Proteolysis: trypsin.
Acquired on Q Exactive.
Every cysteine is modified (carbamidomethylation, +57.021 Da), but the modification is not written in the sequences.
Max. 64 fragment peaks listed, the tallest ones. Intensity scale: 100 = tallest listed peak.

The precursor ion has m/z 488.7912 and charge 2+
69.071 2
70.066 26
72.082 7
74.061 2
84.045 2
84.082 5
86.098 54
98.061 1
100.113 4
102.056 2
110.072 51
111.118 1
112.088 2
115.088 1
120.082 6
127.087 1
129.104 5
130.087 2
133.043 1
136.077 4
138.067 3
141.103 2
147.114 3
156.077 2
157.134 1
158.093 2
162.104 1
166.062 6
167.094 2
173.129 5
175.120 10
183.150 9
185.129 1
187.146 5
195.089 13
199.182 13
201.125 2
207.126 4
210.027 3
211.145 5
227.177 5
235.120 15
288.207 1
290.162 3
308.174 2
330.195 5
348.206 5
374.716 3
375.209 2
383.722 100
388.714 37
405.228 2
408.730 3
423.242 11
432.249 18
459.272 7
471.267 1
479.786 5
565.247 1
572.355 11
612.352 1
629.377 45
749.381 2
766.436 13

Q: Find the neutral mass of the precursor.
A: First m/z − 1.00728, then × 2: 975.568 Da.

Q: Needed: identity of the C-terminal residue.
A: R, arginine.

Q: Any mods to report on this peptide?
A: No modifications to list.

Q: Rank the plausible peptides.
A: LPHGLGNLR
Probability correct: 0.99

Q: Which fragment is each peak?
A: y7++ = 383.722 | Imm-L/I = 86.098 | Imm-H = 110.072 | y6 = 629.377 | Imm-P = 70.066 | y8++ = 432.249 | PH internal = 235.120 | y7 = 766.436 | HG internal = 195.089 | y5 = 572.355 | y1 = 175.120 | a2 = 183.150 | y4 = 459.272 | b3-H2O = 330.195 | prec-H2O++ = 479.786 | b2 = 211.145 | b3 = 348.206 | PH-CO internal = 207.126 | y1-NH3 = 158.093 | Imm-R-NH3 = 112.088 | y7-NH3++ = 375.209 | HGL internal = 308.174 | HG-CO internal = 167.094 | b4 = 405.228 | y6-NH3 = 612.352 | y2 = 288.207

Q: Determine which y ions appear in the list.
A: y1, y2, y4, y5, y6, y7 and y8.

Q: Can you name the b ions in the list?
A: b2, b3 and b4.

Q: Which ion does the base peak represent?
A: m/z 383.722 is y7++: the last 7 residues (HGLGNLR), charge 2+.

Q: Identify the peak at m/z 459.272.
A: The identity of the m/z 459.272 peak is y4: the last 4 residues (GNLR), charge 1+.